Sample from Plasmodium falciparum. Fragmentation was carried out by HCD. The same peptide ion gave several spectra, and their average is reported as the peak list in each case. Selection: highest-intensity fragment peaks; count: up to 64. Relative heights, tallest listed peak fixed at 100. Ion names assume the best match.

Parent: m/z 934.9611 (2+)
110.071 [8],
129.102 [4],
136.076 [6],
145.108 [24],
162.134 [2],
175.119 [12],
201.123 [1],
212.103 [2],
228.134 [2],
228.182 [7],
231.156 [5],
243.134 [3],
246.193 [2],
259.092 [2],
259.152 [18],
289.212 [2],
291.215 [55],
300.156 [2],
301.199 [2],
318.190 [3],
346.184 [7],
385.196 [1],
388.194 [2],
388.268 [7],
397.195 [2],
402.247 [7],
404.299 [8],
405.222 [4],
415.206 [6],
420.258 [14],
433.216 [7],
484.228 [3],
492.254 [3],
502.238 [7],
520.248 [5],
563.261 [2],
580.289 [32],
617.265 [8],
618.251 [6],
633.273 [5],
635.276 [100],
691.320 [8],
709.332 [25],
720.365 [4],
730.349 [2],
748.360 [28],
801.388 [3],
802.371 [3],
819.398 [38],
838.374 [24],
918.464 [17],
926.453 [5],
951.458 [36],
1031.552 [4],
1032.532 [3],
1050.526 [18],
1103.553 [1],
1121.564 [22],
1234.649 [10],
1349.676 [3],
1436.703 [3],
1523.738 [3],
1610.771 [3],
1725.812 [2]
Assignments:
635.276: b5
291.215: y1
819.398: b7
951.458: y6
580.289: y3
748.360: b6
709.332: y4
145.108: intact tag
838.374: y5
1121.564: y8
1050.526: y7
259.152: b1
918.464: b8
420.258: y2
1234.649: y9
691.320: y4-18
617.265: b5-18
346.184: b2
502.238: b4-18
402.247: y2-18
433.216: b3
415.206: b3-18
618.251: b5-17
520.248: b4
926.453: parent-17^2
231.156: a1
720.365: a6
405.222: a3
1031.552: b9
243.134: LE internal
801.388: b7-18
1349.676: y10
802.371: b7-17
318.190: a2
1610.771: y13
492.254: a4
1436.703: y11
1523.738: y12
730.349: b6-18
300.156: DIA internal
563.261: y3-17
259.092: EE internal
1103.553: y8-18
Call: (itraq4)-NSSSDIAVLEEC(cam)EK(itraq4)
Confidence: 0.99
Other contenders: nothing close
Modifications: an iTRAQ 4-plex tag on the N-terminus, carbamidomethylation on C12 and an iTRAQ 4-plex tag on K14; Chemical formula: C71[13C]6H129N19[15N]2O30S; Share of listed intensity explained: 88%; Backbone bonds with an ion: 13 of 13; Stretches of unproven order: none